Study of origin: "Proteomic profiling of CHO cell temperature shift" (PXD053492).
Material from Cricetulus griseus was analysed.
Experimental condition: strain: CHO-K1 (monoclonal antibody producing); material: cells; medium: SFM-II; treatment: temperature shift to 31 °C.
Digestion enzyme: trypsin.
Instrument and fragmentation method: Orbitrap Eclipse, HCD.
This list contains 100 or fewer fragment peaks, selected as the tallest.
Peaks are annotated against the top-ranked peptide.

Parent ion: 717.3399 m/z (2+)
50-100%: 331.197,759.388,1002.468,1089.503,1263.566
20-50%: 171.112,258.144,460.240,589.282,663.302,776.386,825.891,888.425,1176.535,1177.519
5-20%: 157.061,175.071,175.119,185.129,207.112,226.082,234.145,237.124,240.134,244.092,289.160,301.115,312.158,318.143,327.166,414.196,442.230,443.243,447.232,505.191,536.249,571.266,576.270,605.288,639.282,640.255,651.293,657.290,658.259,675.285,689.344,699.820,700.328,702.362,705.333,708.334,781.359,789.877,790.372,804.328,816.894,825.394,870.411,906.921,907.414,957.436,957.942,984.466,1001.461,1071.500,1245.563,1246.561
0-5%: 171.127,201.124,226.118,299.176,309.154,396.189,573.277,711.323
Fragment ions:
| m/z | ion |
|---|---|
| 234.145 | y2 +SK |
| 331.197 | y3 +P |
| 460.240 | y4 +E |
| 589.282 | y5 +E |
| 702.362 | y6 +I |
| 759.388 | y7 +G |
| 888.425 | y8 +E |
| 1002.468 | y9 +N |
| 1089.503 | y10 +S |
| 1176.535 | y11 +S |
| 1263.566 | y12 +S |
| 171.112 | b2 +GI |
| 258.144 | b3 +S |
| 675.285 | b7 |
| 442.230 | y4-18 |
| 571.266 | y5-18 |
| 870.411 | y8-18 |
| 984.466 | y9-18 |
| 1071.500 | y10-18 |
| 536.249 | y10-18^2 |
| 1245.563 | y12-18 |
| 240.134 | b3-18 |
| 327.166 | b4-18 |
| 414.196 | b5-18 |
| 657.290 | b7-18 |
| 658.259 | b7-17 |
| 708.334 | p-18^2 |
| 157.061 | internal-SS-18 |
| 175.071 | internal-SS |
| 201.124 | internal-IS |
| 226.082 | internal-NE-18 |
| 244.092 | internal-NE |
| 301.115 | internal-NEG |
Top hit: GISSSNEGIEEPSK (99%)
Modified residues: none
Calculated mass: 1432.6682 Da
Share of listed intensity explained: 64%
Backbone bonds with an ion: 11 of 13
Order not shown by the fragments: G1-I2, S13-K14
Apparently also in the isolation window: FSTYASDKDDNKLSEASGGR (3+, m/z 716.66): y1 175.119, y3 289.160, y5 447.232, y6 576.270, y7 663.302, y8 776.386